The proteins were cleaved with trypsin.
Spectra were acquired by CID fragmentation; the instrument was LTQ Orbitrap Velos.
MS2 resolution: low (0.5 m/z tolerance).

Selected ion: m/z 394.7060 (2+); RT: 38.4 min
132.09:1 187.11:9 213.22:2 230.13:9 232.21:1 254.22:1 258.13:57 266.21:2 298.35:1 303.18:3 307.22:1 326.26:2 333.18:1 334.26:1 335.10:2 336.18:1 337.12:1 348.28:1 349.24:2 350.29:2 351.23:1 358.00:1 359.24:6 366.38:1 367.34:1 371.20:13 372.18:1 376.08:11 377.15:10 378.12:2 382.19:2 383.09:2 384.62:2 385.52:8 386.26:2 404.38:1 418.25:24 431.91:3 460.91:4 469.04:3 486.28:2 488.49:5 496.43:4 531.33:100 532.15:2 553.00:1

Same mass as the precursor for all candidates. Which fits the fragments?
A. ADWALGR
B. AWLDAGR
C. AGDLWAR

B; AWLDAGR. Matches (b and y ions) = 3 for A, 9 for B and 2 for C.

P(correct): 99%
Ions assigned:
303.18: y3
418.25: y4
531.33: y5
266.21: y5²⁺
359.24: y6²⁺
258.13: b2
371.20: b3
486.28: b4
230.13: a2
385.52: prec-H2O²⁺
372.18: b3 isotope
532.15: y5 isotope